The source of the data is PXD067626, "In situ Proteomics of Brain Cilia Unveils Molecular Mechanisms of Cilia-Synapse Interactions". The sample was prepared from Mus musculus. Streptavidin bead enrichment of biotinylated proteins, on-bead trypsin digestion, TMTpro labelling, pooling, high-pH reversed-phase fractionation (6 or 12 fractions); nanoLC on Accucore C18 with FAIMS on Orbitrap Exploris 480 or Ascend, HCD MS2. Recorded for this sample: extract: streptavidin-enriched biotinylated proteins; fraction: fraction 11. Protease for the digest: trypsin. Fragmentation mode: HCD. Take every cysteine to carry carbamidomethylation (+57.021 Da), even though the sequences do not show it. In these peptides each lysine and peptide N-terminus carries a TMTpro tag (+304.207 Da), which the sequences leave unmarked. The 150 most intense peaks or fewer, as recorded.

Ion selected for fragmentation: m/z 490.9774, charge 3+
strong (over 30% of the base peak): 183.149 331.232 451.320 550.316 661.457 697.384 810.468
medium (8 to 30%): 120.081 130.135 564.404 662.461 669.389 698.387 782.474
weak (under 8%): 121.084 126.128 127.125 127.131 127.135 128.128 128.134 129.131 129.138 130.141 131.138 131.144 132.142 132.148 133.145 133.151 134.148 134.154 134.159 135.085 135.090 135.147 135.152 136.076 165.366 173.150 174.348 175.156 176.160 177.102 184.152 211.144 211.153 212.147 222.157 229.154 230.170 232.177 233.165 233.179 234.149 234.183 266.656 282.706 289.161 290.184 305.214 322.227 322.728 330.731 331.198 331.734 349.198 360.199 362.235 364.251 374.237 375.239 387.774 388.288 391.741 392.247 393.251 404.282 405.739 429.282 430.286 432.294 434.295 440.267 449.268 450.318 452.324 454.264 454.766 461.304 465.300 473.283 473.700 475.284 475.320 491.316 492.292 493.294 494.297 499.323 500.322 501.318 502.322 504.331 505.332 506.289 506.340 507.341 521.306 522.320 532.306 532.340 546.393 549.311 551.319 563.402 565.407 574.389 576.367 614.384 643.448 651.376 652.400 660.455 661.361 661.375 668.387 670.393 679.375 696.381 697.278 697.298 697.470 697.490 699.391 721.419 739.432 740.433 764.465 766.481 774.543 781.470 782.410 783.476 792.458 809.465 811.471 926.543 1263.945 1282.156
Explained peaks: 451.320 y1, 564.404 y2, 282.706 y2 2+, 661.457 y3, 331.232 y3 2+, 774.543 y4, 387.774 y4 2+, 461.304 y5 2+, 392.247 b1, 493.294 b2, 550.316 b3, 697.384 b4, 810.468 b5, 434.295 y1-NH3, 546.393 y2-H2O, 643.448 y3-H2O, 475.284 b2-H2O, 532.306 b3-H2O, 679.375 b4-H2O, 792.458 b5-H2O, 364.251 a1, 465.300 a2, 522.320 a3, 669.389 a4, 782.474 a5, 183.149 internal IP-CO, 211.144 internal IP, 120.081 imm F, 305.214 whole tag, 126.128 reporter ion, 127.125 reporter ion, 127.131 reporter ion, 127.135 reporter ion, 128.128 reporter ion, 128.134 reporter ion, 129.131 reporter ion, 129.138 reporter ion, 130.135 reporter ion, 130.141 reporter ion, 131.138 reporter ion, 131.144 reporter ion, 132.142 reporter ion, 132.148 reporter ion, 133.145 reporter ion, 133.151 reporter ion, 134.148 reporter ion, 134.154 reporter ion, 134.159 reporter ion, 135.147 reporter ion, 135.152 reporter ion, 121.084 imm F isotope, 184.152 internal IP-CO isotope, 212.147 internal IP isotope, 331.734 y3 2+ isotope, 393.251 b1 isotope, 452.324 y1 isotope, 494.297 b2 isotope, 551.319 b3 isotope, 565.407 y2 isotope, 662.461 y3 isotope, 670.393 a4 isotope, 698.387 b4 isotope, 699.391 b4 2nd isotope, 783.476 a5 isotope, 811.471 b5 isotope
Sequences that fit:
* STGFIPIK (99%)
Modifications: only the fixed ones
Theoretical neutral mass: 1469.9103 Da
Error: +0.1 ppm
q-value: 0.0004
Organism: Mus musculus
Observed mass: 1469.910 Da
Stretches of unproven order: none